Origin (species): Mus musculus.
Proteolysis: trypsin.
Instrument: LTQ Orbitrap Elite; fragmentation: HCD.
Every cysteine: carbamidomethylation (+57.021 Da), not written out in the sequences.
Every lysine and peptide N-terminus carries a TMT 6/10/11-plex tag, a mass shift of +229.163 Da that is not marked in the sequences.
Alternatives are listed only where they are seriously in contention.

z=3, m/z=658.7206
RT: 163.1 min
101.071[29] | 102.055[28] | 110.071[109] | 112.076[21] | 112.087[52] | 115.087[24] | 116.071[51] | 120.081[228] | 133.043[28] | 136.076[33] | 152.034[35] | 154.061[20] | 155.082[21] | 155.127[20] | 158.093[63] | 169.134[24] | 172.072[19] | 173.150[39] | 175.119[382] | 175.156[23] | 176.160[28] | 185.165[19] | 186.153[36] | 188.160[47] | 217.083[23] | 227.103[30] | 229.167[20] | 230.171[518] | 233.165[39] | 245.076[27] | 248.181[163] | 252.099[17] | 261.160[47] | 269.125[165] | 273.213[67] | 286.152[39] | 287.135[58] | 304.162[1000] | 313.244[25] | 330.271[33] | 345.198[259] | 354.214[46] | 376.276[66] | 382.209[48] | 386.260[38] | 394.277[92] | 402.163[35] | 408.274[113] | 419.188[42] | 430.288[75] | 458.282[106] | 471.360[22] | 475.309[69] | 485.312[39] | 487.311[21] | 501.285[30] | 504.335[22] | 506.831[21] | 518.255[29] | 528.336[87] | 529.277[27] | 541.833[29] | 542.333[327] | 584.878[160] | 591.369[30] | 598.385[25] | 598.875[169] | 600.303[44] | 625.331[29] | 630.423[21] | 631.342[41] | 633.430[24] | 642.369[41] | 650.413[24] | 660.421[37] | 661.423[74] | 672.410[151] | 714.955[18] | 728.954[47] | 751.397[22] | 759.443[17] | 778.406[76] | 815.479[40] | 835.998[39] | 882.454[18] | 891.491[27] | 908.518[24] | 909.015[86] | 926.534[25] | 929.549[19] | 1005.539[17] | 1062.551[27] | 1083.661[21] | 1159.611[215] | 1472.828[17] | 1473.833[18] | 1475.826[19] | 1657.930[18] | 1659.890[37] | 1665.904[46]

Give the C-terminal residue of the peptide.
It is arginine (R).

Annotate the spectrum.
y1 +R: 175.12
y2 +E: 304.16
y3 +D: 419.19
y4 +V: 518.26
y5 +L: 631.34
y6 +F: 778.41
y7 +I: 891.49
y8 +N: 1005.54
y9 +G: 1062.55
y10 +P: 1159.61
y12++ +LK: 815.48
b1 +D: 345.20
b2 +L: 458.28
b3++ +K: 408.27
b5++ +PG: 485.31
b6 +N: 1083.66
b6++: 542.33
b7++ +I: 598.88
b8++ +F: 672.41
b9++ +L: 728.95
b11++ +VD: 836.00
y1-NH3: 158.09
y2-H2O: 286.15
y2-NH3: 287.14
y3-NH3: 402.16
a2: 430.29
int(PG): 155.08
int(GN): 172.07
int(DE-CO): 217.08
int(IF-CO): 233.17
int(DE): 245.08
int(IF): 261.16
int(PGN): 269.13
int(PGNI): 382.21
int(PGNIF): 529.28
immonium E: 102.06
immonium R-NH3: 112.09
immonium F: 120.08
intact tag: 230.17

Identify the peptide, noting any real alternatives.
DLKPGNIFLVDER (99%)

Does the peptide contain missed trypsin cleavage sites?
None were missed.

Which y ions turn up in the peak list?
y1, y2, y3, y4, y5, y6, y7, y8, y9, y10 and y12.

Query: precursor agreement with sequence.
Against the calculated m/z of 658.7190, the error is +2.4 ppm.